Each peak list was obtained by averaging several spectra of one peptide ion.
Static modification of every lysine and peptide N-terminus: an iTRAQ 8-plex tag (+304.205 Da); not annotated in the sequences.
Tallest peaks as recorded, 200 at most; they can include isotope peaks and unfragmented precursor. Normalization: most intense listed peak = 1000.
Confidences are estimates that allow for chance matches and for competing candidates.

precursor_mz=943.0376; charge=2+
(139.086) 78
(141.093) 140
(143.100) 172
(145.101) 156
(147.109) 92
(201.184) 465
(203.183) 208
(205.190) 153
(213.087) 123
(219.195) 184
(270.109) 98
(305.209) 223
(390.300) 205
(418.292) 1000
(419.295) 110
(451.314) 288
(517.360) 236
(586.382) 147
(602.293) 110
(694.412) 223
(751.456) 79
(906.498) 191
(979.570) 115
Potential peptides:
  IVSFLDPDGWK	almost certain
Molecular formula: C75[13C]14H137N19[15N]2O23; Calculated monoisotopic mass: 1884.0607 Da; Cleavages seen: 6 of 10; Protein: Lactoylglutathione lyase GLX1 (GLX1, O65398); Location: 259-269; Organism: Arabidopsis thaliana
Peaks accounted for: {"213.087": "int(DP)", "270.109": "int(PDG)", "305.209": "cleaved tag", "390.300": "a1", "418.292": "b1", "419.295": "b1+i", "451.314": "y1", "517.360": "b2", "586.382": "b3-18", "694.412": "y3", "751.456": "b4", "906.498": "y5", "979.570": "b6"}

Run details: The sample originates from Arabidopsis thaliana. Method used for fragmentation: HCD.